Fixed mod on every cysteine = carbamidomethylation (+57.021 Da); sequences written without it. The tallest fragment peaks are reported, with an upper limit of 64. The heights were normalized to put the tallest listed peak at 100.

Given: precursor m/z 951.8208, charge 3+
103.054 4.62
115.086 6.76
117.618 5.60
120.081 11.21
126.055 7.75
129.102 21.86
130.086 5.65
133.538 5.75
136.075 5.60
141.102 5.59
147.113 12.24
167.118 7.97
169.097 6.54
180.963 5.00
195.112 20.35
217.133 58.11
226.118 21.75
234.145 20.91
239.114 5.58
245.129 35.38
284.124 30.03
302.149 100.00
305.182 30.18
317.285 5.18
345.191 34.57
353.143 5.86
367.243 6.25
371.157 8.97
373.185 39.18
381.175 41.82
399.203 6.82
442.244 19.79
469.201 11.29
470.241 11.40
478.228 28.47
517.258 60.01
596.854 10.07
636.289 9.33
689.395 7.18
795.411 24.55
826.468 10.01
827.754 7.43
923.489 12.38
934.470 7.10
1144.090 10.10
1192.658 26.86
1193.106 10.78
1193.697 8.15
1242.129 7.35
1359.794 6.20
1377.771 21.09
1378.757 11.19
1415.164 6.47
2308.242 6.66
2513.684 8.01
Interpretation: PFGAPPPADSAPQQN[Deamidated]GQPLRPLVPDASK
P(correct): 0.80
Close rivals: none in contention
Measured neutral mass: 2852.441 Da
Peak identities:
103.054 4.62 n/a
115.086 6.76 n/a
117.618 5.60 n/a
120.081 11.21 imm. F
126.055 7.75 n/a
129.102 21.86 y1-H2O
130.086 5.65 y1-NH3
133.538 5.75 n/a
136.075 5.60 n/a
141.102 5.59 internal-AP-CO
147.113 12.24 y1
167.118 7.97 internal-PP-CO
169.097 6.54 internal-AP
180.963 5.00 n/a
195.112 20.35 internal-PP
217.133 58.11 a2
226.118 21.75 internal-PQ
234.145 20.91 y2
239.114 5.58 n/a
245.129 35.38 b2
284.124 30.03 internal-PAD
302.149 100.00 b3
305.182 30.18 y3
317.285 5.18 n/a
345.191 34.57 a4
353.143 5.86 n/a
367.243 6.25 internal-PLR
371.157 8.97 internal-PADS
373.185 39.18 b4
381.175 41.82 internal-PPAD
399.203 6.82 n/a
442.244 19.79 a5
469.201 11.29 internal-PQQN[Deamidated]
470.241 11.40 b5
478.228 28.47 internal-PPPAD
517.258 60.01 y5
596.854 10.07 y11++
636.289 9.33 n/a
689.395 7.18 y13++
795.411 24.55 n/a
826.468 10.01 y8
827.754 7.43 n/a
923.489 12.38 y17++
934.470 7.10 n/a
1144.090 10.10 y22++
1192.658 26.86 n/a
1193.106 10.78 n/a
1193.697 8.15 n/a
1242.129 7.35 n/a
1359.794 6.20 n/a
1377.771 21.09 y13
1378.757 11.19 n/a
1415.164 6.47 n/a
2308.242 6.66 n/a
2513.684 8.01 n/a

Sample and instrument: The analysed material came from Homo sapiens. Protease used: trypsin. Tandem mass spectra were obtained by HCD.